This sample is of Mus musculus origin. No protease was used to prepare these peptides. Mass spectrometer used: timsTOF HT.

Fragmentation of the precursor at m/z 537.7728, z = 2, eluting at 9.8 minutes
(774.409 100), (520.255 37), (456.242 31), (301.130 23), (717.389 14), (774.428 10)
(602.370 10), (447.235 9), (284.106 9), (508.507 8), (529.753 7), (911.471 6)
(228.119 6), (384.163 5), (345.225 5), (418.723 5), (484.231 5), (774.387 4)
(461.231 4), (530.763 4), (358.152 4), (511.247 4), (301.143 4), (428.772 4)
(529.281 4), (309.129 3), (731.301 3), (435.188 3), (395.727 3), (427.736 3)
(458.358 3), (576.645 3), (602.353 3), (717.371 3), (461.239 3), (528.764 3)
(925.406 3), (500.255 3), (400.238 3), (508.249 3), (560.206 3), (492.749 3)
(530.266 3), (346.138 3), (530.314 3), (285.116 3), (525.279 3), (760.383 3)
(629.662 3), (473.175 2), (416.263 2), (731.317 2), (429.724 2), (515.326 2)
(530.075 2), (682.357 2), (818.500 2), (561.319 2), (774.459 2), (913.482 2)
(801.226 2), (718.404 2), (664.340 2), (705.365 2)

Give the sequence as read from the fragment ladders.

The precursor, m/z 537.7728 with charge state 2+, has neutral mass 1073.531 Da.

We read the y series from the C-terminus, starting from water plus a proton (19.018):
y ion 345.225: +326.207 = residues left unassigned
y ion 416.263: +71.038 = A
y ion 515.326: +99.063 = V
y ion 602.370: +87.044 = S
y ion 717.389: +115.019 = D
y ion 774.409: +57.020 = G
y ion 911.471: +137.062 = H
MH+ - last y ion: 163.07 = Y

From a start of one proton (1.007), the b ions read from the N-terminal end:
b2 301.130: +300.123 = possibly H + Y, or N + W (order not shown)
b3 358.152: +57.022 = G
b4 473.175: +115.023 = D
b5 560.206: +87.031 = S

Reading, N- to C-terminus: YHGDSVA{326.207} (unresolved stretches are given as masses).

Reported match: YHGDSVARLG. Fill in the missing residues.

- RLG: calculated 326.207, observed 326.207
The whole peptide comes to 1073.525 Da, against 1073.531 measured.

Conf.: high
Fragment assignments:
- b2, 301.130
- y3, 345.225
- b3, 358.152
- y4, 416.263
- y9-H2O(2+), 447.235
- y9(2+), 456.242
- b4, 473.175
- b9(2+), 500.255
- y5, 515.326
- prec-H2O(2+), 528.764
- b5, 560.206
- y6, 602.370
- y7, 717.389
- y8, 774.409
- y9, 911.471